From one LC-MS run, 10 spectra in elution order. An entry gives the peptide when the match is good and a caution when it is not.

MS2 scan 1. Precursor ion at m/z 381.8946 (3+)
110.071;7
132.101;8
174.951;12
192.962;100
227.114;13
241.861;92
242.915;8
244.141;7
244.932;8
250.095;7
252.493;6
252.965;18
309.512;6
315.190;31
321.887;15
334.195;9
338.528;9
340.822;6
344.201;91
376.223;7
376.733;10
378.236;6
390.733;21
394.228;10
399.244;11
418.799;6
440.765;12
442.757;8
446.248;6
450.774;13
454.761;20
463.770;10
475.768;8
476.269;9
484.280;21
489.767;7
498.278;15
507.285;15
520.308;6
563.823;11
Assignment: SRLRQRQSL
Conf.: 0.99
Elemental formula: C46H86N20O14; Protein: Dipeptidase 2 (DPEP2, Q9H4A9)
Fragment annotation: 132.101 (y1); 227.114 (b2-NH3); 244.141 (b2); 390.733 (b6-NH3^2+); 394.228 (y6^2+); 399.244 (b6^2+); 450.774 (y7^2+); 454.761 (b7-NH3^2+); 498.278 (b8-NH3^2+); 520.308 (y8-NH3^2+)

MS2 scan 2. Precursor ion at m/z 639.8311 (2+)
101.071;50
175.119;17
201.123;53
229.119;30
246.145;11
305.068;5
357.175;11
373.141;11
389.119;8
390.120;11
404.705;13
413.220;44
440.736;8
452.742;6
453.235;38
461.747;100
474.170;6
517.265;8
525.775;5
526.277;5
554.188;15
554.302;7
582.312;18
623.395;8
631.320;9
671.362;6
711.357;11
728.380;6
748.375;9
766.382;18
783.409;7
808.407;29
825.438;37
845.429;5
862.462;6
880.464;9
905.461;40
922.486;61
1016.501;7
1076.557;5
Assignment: DLQPPGGPGRER
Conf.: 0.98
Elemental formula: C53H87N19O18; Protein: Mitogen-activated protein kinase kinase kinase 11 (MAP3K11, Q16584)
Fragment annotation: 101.071 (immonium Q); 175.119 (y1); 201.123 (a2); 229.119 (b2); 357.175 (b3); 404.705 (y8-NH3^2+); 413.220 (y8^2+); 452.742 (y9-H2O^2+); 453.235 (y9-NH3^2+); 461.747 (y9^2+); 517.265 (y10-NH3^2+); 525.775 (y10^2+); 526.277 (y10^2+ 13C); 582.312 (y11^2+); 631.320 (precursor-NH3^2+); 671.362 (y6); 711.357 (y7-NH3); 728.380 (y7); 808.407 (y8-NH3); 825.438 (y8); 905.461 (y9-NH3); 922.486 (y9)

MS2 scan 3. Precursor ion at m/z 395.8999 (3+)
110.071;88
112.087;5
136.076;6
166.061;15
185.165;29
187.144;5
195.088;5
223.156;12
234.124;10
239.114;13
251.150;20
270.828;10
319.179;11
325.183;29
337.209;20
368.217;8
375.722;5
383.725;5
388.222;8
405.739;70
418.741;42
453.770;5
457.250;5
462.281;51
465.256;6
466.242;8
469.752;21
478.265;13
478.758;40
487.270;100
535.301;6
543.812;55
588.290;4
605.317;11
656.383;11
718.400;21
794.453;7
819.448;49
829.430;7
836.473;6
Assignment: VLHTLRQRY
Conf.: 0.99
Elemental formula: C53H88N18O13; Protein: Unconventional myosin-XVIIIa (MYO18A, Q92614)
Fragment annotation: 110.071 (immonium H); 112.087 (immonium R-NH3); 136.076 (immonium Y); 185.165 (a2); 223.156 (int(LH-CO)); 239.114 (int(HT)); 251.150 (int(LH)); 325.183 (y7^3+); 368.217 (y5^2+); 418.741 (y6^2+); 466.242 (y3); 478.265 (y7-H2O^2+); 478.758 (y7-NH3^2+); 487.270 (y7^2+); 535.301 (y8-NH3^2+); 543.812 (y8^2+); 605.317 (y4-NH3); 718.400 (y5-NH3); 819.448 (y6-NH3); 836.473 (y6)

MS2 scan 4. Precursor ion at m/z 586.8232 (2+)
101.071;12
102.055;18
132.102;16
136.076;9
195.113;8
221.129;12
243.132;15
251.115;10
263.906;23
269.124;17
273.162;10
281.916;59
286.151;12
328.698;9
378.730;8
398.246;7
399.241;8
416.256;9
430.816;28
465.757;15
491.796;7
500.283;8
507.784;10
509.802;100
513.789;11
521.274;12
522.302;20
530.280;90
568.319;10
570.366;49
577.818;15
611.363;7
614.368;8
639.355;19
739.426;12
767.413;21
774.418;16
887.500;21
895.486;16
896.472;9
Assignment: ERLTRQQEL
Conf.: 0.98
Elemental formula: C48H85N17O17; Protein: GRB10-interacting GYF protein 2 (GIGYF2, Q6Y7W6)
Fragment annotation: 101.071 (immonium Q); 102.055 (a1); 132.102 (y1); 243.132 (y2-H2O); 269.124 (b2-NH3); 286.151 (b2); 328.698 (b5^2+); 399.241 (b3); 500.283 (b4); 513.789 (y8-NH3^2+); 521.274 (b8^2+); 522.302 (y8^2+); 577.818 (precursor-H2O^2+); 639.355 (b5-NH3); 767.413 (b6-NH3); 774.418 (y6); 887.500 (y7); 895.486 (b7-NH3)

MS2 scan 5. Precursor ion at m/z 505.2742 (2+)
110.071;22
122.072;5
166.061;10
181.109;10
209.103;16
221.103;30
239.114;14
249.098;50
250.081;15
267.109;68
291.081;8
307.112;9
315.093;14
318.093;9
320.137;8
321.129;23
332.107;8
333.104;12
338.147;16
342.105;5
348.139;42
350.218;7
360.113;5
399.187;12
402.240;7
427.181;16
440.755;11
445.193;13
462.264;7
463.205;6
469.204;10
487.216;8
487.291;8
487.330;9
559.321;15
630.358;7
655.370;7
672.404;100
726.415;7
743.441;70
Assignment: EHAPIRSSL
Conf.: 0.90
Elemental formula: C43H72N14O14; Protein: E3 ubiquitin-protein ligase MYCBP2 (MYCBP2, O75592)
Fragment annotation: 110.071 (immonium H); 181.109 (int(HA-CO)); 209.103 (int(HA)); 239.114 (a2); 249.098 (b2-H2O); 267.109 (b2); 320.137 (b3-H2O); 338.147 (b3); 440.755 (y8^2+); 462.264 (y4); 672.404 (y6); 726.415 (y7-NH3); 743.441 (y7)

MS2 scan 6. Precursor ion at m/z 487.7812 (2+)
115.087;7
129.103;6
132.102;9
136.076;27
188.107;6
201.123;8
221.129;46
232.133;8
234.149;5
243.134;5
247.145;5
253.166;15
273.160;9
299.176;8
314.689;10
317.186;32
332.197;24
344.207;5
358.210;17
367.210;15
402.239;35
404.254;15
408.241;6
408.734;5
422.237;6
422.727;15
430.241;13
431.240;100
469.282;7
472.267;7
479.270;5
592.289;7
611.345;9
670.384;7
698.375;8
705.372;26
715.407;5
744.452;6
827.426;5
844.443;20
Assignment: IRAMRSQL
Conf.: 0.98
Elemental formula: C40H75N15O11S; Protein: Spectrin alpha chain, non-erythrocytic 1 (SPTAN1, Q13813)
Fragment annotation: 132.102 (y1); 243.134 (y2-NH3); 253.166 (b2-NH3); 314.689 (b5^2+); 358.210 (b6^2+); 422.237 (b7^2+); 422.727 (y7-NH3^2+); 431.240 (y7^2+); 472.267 (b4); 479.270 (precursor-NH3^2+); 611.345 (b5-NH3); 698.375 (b6-NH3); 705.372 (y6); 715.407 (b6); 844.443 (y7-NH3)

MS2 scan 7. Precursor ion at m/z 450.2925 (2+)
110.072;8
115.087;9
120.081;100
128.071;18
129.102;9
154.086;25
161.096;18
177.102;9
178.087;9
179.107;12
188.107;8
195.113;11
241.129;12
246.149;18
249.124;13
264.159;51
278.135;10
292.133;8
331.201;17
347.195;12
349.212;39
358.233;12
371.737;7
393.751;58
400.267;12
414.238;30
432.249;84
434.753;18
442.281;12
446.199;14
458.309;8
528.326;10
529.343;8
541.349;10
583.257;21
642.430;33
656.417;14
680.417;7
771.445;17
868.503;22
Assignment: TRAIVRAL
Conf.: 0.90
Elemental formula: C39H74N14O10; Protein: Leucine-rich repeat-containing protein 41 (LRRC41, Q15345)
Fragment annotation: 241.129 (b2-NH3); 442.281 (b4); 458.309 (y4); 541.349 (b5); 642.430 (y6); 680.417 (b6-NH3)

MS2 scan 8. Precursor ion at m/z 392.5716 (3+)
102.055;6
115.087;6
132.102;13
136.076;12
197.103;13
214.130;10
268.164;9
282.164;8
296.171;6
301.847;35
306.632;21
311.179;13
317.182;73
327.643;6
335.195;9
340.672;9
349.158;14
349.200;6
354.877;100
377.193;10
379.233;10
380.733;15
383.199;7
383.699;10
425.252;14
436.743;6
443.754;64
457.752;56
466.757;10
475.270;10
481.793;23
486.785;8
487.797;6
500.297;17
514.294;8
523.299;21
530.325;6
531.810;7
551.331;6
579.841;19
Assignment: GRYLRRELL
Conf.: 0.98
Elemental formula: C52H90N18O13; Protein: Inositol hexakisphosphate kinase 2 (IP6K2, Q9UHH9)
Fragment annotation: 102.055 (immonium E); 132.102 (y1); 136.076 (immonium Y); 197.103 (b2-NH3); 214.130 (b2); 349.200 (a3); 377.193 (b3); 457.752 (b7-NH3^2+); 481.793 (y7^2+); 514.294 (b8-NH3^2+); 530.325 (y4); 551.331 (y8-NH3^2+)

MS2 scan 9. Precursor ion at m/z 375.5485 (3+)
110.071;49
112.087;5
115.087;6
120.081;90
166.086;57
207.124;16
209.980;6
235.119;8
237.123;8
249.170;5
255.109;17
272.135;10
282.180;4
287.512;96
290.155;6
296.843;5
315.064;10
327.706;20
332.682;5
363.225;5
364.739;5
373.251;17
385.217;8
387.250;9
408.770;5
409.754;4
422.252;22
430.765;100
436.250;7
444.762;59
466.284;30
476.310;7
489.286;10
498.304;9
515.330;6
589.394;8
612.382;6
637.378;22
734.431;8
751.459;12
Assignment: DRLLRPHAF
Conf.: 0.99
Elemental formula: C51H81N17O12; Protein: Nuclear factor of activated T-cells, cytoplasmic 1 (NFATC1, O95644)
Fragment annotation: 110.071 (immonium H); 112.087 (immonium R-NH3); 120.081 (immonium F); 166.086 (y1); 207.124 (int(PH-CO)); 235.119 (int(PH)); 237.123 (y2); 255.109 (b2-NH3); 272.135 (b2); 327.706 (b5^2+); 385.217 (b3); 436.250 (b7-NH3^2+); 444.762 (b7^2+); 498.304 (b4); 637.378 (b5-NH3); 734.431 (b6-NH3); 751.459 (b6)

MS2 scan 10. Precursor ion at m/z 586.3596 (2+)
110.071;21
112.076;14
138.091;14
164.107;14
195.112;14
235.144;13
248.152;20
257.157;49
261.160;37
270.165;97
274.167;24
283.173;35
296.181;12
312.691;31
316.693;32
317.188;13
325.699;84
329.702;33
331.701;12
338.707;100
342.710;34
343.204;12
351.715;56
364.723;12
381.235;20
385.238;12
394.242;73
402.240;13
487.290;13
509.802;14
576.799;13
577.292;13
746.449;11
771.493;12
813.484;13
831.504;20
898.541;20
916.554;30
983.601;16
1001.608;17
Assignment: not identified

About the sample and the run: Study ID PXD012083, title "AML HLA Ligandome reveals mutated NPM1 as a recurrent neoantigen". Sample: Homo sapiens. Sample conditions: material: peripheral blood mononuclear cells; clinical group: acute myeloid leukemia; extract: HLA-bound peptides (immunoprecipitation). Protease digestion: not performed. The fragmentation method was HCD.